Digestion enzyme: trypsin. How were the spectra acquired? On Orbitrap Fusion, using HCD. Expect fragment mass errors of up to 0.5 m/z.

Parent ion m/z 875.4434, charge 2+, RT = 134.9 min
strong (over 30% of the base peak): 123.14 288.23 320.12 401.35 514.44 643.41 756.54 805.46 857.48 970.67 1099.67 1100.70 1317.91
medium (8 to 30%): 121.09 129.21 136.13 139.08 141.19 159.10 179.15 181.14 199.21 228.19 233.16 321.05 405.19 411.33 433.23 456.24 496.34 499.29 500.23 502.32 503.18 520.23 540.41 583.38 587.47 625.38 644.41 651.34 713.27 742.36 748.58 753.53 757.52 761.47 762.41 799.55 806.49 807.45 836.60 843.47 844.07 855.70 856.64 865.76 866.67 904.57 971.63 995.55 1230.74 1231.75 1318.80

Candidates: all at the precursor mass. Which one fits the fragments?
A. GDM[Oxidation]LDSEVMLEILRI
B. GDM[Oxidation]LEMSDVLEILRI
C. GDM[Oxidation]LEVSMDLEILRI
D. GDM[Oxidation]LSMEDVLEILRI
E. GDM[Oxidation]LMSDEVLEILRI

D. b and y ions with a match: 8 for A, 10 for B, 9 for C, 14 for D and 11 for E.

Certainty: very strong, 99%
Fragment assignments:
  288.23 y2 +RI
  401.35 y3 +L
  514.44 y4 +I
  643.41 y5 +E
  756.54 y6 +L
  855.70 y7 +V
  970.67 y8 +D
  1099.67 y9 +E
  1230.74 y10 +M
  1317.91 y11 +S
  320.12 b3 +GDM[Oxidation]
  433.23 b4 +L
  520.23 b5 +S
  651.34 b6 +M
  496.34 y4-H2O
  502.32 b5-H2O
  762.41 b7-H2O
  405.19 a4
  866.67 prec-H2O++
  644.41 y5 isotope
  757.52 y6 isotope
  856.64 y7 isotope
  971.63 y8 isotope
  1100.70 y9 isotope
  1231.75 y10 isotope
  1318.80 y11 isotope